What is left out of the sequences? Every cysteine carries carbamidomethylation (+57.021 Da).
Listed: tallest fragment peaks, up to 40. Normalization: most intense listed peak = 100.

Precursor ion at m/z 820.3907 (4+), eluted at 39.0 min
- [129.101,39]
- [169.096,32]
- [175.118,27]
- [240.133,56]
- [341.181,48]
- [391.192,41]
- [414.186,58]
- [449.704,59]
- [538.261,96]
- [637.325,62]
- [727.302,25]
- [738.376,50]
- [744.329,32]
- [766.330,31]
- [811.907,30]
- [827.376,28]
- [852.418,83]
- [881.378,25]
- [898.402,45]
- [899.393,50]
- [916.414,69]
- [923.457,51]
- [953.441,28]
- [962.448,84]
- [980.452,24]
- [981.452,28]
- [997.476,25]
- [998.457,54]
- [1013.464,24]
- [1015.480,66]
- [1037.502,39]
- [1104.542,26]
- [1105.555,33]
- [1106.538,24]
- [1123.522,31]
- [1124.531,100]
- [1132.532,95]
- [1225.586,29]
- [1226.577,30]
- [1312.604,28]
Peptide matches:
1. TSNNNNVTAVPAATPANTNNSTSNANTVFSER (90%)
PTMs: none
Monoisotopic mass: 3277.5196 Da
Intensity explained: 76%
From protein: SWI/SNF chromatin-remodeling complex subunit SWI1 (SWI1, P09547)
Protein positions: 298-329
Order not shown by the fragments: T1-V7, T8-A9, P11-T14, P15-N20, S30-E31
Annotated peaks:
ion	m/z
y1 +R	175.118
y3 +SE	391.192
y4 +F	538.261
y5 +V	637.325
y6 +T	738.376
y7 +N	852.418
y8 +A	923.457
y9 +N	1037.502
y10 +S	1124.531
y11 +T	1225.586
y12 +S	1312.604
y18++	962.448
y22++	1132.532
b7	744.329
b9 +TA	916.414
b10 +V	1015.480
y18-H2O++	953.441
y22-H2O++	1123.522
b7-NH3	727.302
b8-H2O	827.376
b9-H2O	898.402
b9-NH3	899.393
b10-H2O	997.476
b10-NH3	998.457
int PA	169.096
int PAA	240.133
int PAAT	341.181

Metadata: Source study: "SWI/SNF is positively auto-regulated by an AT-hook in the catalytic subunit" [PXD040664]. The sample was taken from Saccharomyces cerevisiae. Sample conditions: material: purified SWI/SNF complex bound to nucleosomes; treatment: BS3 crosslinking; dose: 115 uM BS3; time: 2 h crosslinking. Cleaved with trypsin. Recorded with HCD fragmentation (instrument: LTQ Orbitrap Elite).